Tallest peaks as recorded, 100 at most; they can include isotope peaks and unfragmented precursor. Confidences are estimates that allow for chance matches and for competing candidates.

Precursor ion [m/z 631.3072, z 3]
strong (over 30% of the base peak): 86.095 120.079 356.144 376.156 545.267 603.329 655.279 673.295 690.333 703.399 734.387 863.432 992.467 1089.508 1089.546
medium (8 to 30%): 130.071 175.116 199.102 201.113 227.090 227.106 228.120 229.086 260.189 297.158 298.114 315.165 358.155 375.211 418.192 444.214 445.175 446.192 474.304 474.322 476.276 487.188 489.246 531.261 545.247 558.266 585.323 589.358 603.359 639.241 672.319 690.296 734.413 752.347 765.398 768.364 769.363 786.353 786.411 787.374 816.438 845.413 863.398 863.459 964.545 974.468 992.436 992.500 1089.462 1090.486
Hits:
1) NNFLNSLPEEMESLVR | confident
Elemental formula: C81H130N22O28S | Theoretical neutral mass: 1890.9146 Da | Explained intensity: 46% | Source protein: Leucine-rich repeat-containing protein 40 (LRRC40, Q9H9A6) | Observed mass: 1890.900 Da
Assignments: 175.116 [y1], 474.304 [y4], 734.387 [y6], 863.432 [y7], 992.467 [y8], 1089.508 [y9], 545.267 [y9(2+)], 376.156 [b3], 489.246 [b4], 690.333 [b6], 845.413 [y7-H2O], 974.468 [y8-H2O], 358.155 [b3-H2O], 672.319 [b6-H2O], 673.295 [b6-NH3], 297.158 [LNS-H2O internal], 315.165 [LNS internal], 356.144 [PEE internal], 487.188 [PEEM internal], 86.095 [imm L/I], 120.079 [imm F]

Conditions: The sample was taken from Homo sapiens. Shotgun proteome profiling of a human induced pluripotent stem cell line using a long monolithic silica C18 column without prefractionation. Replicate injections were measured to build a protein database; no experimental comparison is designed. Experimental condition: material: induced pluripotent stem cells; strain: 32R1-P32. The digesting enzyme was trypsin. Note that the instrument was TripleTOF 5600.